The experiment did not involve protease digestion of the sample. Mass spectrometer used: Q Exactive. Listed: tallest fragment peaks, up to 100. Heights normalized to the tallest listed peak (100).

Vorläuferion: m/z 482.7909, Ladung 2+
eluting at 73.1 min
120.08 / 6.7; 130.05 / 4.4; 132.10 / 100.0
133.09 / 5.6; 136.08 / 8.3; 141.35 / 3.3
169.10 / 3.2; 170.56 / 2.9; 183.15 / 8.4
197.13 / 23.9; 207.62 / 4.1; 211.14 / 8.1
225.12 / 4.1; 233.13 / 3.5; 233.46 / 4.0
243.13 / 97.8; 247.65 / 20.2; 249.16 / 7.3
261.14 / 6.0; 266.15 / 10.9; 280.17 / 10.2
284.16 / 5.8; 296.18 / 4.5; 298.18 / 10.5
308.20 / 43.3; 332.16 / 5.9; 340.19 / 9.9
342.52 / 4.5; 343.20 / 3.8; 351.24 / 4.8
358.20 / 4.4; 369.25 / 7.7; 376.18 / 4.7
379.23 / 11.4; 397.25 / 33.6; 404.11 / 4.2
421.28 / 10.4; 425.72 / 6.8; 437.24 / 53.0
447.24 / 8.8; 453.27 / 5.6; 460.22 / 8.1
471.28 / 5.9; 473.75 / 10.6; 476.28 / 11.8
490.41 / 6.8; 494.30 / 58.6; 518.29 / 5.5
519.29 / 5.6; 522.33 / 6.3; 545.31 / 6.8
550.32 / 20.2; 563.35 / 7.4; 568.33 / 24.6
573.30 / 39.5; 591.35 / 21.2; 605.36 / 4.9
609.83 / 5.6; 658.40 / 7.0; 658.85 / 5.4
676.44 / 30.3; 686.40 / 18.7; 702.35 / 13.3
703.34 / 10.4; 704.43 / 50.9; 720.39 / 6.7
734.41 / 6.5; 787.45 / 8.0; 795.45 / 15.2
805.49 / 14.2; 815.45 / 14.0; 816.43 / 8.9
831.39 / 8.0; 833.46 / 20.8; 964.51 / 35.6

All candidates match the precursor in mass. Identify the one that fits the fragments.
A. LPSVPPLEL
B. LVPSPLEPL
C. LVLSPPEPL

A (LPSVPPLEL). The counts of b and y ions that match are 11 for A, 7 for B and 3 for C.

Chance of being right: 98%
Peak identities: 132.10 y1 | 183.15 a2 | 197.13 internal VP | 211.14 b2 | 243.13 y2-H2O | 261.14 y2 | 266.15 internal PSV-H2O | 280.17 b3-H2O | 284.16 internal PSV | 298.18 b3 | 308.20 internal PPL | 340.19 internal PLE | 369.25 a4 | 379.23 b4-H2O | 397.25 b4 | 437.24 internal PPLE | 453.27 y4-H2O | 471.28 y4 | 476.28 b5-H2O | 494.30 b5 | 550.32 y5-H2O | 563.35 a6 | 568.33 y5 | 591.35 b6 | 676.44 a7 | 704.43 b7 | 805.49 a8 | 833.46 b8